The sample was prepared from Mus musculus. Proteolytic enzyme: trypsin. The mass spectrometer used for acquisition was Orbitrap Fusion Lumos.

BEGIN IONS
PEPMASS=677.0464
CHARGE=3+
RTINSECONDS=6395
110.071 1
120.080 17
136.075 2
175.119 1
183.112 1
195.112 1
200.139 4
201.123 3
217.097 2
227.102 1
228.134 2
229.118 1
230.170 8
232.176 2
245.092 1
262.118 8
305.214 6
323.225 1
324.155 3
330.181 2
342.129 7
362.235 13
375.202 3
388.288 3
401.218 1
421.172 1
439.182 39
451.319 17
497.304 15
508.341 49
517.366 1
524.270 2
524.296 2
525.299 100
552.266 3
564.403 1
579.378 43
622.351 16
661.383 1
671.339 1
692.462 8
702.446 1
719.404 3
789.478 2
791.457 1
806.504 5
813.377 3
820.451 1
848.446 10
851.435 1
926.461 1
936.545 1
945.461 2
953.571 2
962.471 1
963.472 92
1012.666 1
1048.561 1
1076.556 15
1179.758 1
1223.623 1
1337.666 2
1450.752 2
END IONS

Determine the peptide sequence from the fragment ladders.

A precursor at m/z 677.0464 with charge 3+ means a neutral mass of 2028.117 Da.

y ladder as read from the C-terminus, with water plus a proton (19.018) as the base:
y1 451.319: +432.301 = K(+304.21)
y2 508.341: +57.022 = G
y3 579.378: +71.037 = A
y4 692.462: +113.084 = L/I
y5 806.504: +114.042 = N
y6 953.571: +147.067 = F
Going from the last y ion to the whole peptide (MH+): 1075.55 = an unread stretch

With a proton (1.007) as the starting point, the b ladder from the N-terminus reads:
b1 362.235: +361.228 = G with the terminal +304.21
b2 525.299: +163.064 = Y
b3 622.351: +97.052 = P
b4 719.404: +97.053 = P
b5 848.446: +129.042 = E
b6 963.472: +115.026 = D
b7 1076.556: +113.084 = L/I
b8 1223.623: +147.067 = F
b9 1337.666: +114.043 = N
b10 1450.752: +113.086 = L/I
Subtracting water and the last b ion from MH+: 560.36 = a gap (could be K(+304.21) + Q, in either order)

[TMTpro]-GYPPEDIFNLAGK[TMTpro], calculated mass 2028.118 Da, is the peptide that was matched. Caveat: nothing in these steps tells L from I.

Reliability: 0.99
Fragment assignments:
ion	m/z
y1	451.319
y2	508.341
y3	579.378
y4	692.462
y5	806.504
y6	953.571
b1	362.235
b2	525.299
b3	622.351
b4	719.404
b5	848.446
b6	963.472
b7	1076.556
b8	1223.623
b9	1337.666
b10	1450.752
y5-NH3	789.478
y6-NH3	936.545
b6-H2O	945.461
a2	497.304
a5	820.451
a7	1048.561
PP internal	195.112
NL-CO internal	200.139
DI-CO internal	201.123
PE internal	227.102
NL internal	228.134
DI internal	229.118
FN internal	262.118
PPE internal	324.155
PED internal	342.129
IFN internal	375.202
PPED internal	439.182
PPEDI internal	552.266
Imm-F	120.080
Imm-Y	136.075
cleaved tag	305.214